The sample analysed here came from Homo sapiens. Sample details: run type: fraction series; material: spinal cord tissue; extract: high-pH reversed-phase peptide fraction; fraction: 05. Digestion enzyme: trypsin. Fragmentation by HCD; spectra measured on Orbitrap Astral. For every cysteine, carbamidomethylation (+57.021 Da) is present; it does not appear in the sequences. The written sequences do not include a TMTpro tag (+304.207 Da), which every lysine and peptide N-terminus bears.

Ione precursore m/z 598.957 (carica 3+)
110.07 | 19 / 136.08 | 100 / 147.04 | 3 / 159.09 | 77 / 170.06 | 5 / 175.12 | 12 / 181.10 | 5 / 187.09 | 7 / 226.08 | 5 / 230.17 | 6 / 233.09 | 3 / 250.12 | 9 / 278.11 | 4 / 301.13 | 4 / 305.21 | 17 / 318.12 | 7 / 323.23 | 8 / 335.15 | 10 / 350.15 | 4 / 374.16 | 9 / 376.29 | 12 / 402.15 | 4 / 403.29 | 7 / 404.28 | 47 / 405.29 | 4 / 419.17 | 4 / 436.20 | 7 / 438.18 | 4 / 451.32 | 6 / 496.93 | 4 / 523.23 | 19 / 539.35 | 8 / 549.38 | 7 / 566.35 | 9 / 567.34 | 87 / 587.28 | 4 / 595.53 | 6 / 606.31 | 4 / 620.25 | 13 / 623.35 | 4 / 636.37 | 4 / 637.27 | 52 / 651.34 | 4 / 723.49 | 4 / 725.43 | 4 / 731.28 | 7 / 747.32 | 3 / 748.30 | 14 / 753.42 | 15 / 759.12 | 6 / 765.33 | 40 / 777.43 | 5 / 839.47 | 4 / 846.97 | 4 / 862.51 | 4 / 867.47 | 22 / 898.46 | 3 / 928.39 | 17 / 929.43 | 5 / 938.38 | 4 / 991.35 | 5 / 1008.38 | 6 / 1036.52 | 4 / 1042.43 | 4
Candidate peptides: {"VYWNYQNSTCR": 0.99}
Mods: only the fixed ones | Elemental formula: C73[13C]7H116N20[15N]2O23S | Monoisotopic mass: 1793.8480 Da | Measured neutral mass: 1793.849 Da | Termini: one end was not made by the enzyme
Labelled peaks: y1 = 175.12, y2 = 335.15, y3 = 436.20, y4 = 523.23, y5 = 637.27, y6 = 765.33, y7 = 928.39, y8 = 1042.43, b1 = 404.28, b2 = 567.34, b3 = 753.42, b4 = 867.47, y2-NH3 = 318.12, y3-NH3 = 419.17, y5-NH3 = 620.25, y6-H2O = 747.32, y6-NH3 = 748.30, y6-H2O++ = 374.16, a1 = 376.29, a2 = 539.35, a3 = 725.43, a4 = 839.47, int(NY-CO) = 250.12, int(NY) = 278.11, int(WN) = 301.13, int(YW) = 350.15, Imm-Y = 136.08, Imm-W = 159.09, intact tag = 305.21